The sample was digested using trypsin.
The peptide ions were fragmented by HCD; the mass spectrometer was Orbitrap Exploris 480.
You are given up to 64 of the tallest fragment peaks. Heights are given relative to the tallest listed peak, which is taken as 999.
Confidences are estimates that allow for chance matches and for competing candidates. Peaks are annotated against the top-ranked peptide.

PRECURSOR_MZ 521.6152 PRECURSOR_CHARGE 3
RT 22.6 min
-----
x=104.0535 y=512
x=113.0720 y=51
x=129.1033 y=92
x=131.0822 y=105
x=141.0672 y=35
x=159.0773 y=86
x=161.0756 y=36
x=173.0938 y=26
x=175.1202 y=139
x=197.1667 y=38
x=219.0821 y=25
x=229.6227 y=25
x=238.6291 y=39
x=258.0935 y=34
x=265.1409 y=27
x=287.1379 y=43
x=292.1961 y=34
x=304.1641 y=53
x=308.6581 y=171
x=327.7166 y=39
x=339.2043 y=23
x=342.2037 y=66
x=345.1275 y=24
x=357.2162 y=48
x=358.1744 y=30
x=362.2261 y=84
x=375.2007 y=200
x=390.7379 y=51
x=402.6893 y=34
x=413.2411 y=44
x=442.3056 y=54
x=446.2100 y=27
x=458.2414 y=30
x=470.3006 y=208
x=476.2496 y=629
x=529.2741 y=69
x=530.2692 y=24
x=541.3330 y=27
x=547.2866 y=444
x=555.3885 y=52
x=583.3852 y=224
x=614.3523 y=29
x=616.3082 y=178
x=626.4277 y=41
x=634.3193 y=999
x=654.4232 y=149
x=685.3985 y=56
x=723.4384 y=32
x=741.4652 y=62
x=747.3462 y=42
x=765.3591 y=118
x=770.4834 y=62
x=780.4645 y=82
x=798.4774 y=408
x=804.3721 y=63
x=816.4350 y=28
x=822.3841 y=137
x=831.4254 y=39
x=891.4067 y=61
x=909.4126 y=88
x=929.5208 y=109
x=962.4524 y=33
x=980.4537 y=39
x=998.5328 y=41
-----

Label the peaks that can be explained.
* 175.12 = y1 +R
* 304.16 = y2 +E
* 375.20 = y3 +A
* 476.25 = y4 +T
* 238.63 = y4++
* 547.29 = y5 +A
* 634.32 = y6 +S
* 765.36 = y7 +M
* 822.38 = y8 +G
* 909.41 = y9 +S
* 980.45 = y10 +A
* 357.22 = b3 +KID
* 470.30 = b4 +I
* 583.39 = b5 +I
* 292.20 = b5++
* 654.42 = b6 +A
* 327.72 = b6++
* 798.48 = b8 +SG
* 929.52 = b9 +M
* 287.14 = y2-NH3
* 358.17 = y3-NH3
* 458.24 = y4-H2O
* 229.62 = y4-H2O++
* 529.27 = y5-H2O
* 265.14 = y5-H2O++
* 616.31 = y6-H2O
* 308.66 = y6-H2O++
* 747.35 = y7-H2O
* 804.37 = y8-H2O
* 402.69 = y8-H2O++
* 891.41 = y9-H2O
* 446.21 = y9-H2O++
* 339.20 = b3-H2O
* 723.44 = b7-H2O
* 362.23 = b7-H2O++
* 780.46 = b8-H2O
* 390.74 = b8-H2O++
* 998.53 = b10-H2O
* 442.31 = a4
* 555.39 = a5
* 626.43 = a6
* 770.48 = a8
* 131.08 = internal AS-CO
* 141.07 = internal AS-H2O
* 159.08 = internal AS
* 173.09 = internal AT
* 219.08 = internal MS
* 342.20 = internal IDI
* 413.24 = internal DIIA
* 104.05 = immonium M

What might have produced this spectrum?
KIDIIASGMSATAER
Est. probability: 0.99

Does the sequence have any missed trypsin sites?
Uncut after K1; total 1.

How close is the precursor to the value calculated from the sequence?
Computed m/z 521.6117, giving +6.6 ppm error.

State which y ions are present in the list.
y1, y2, y3, y4, y5, y6, y7, y8, y9 and y10.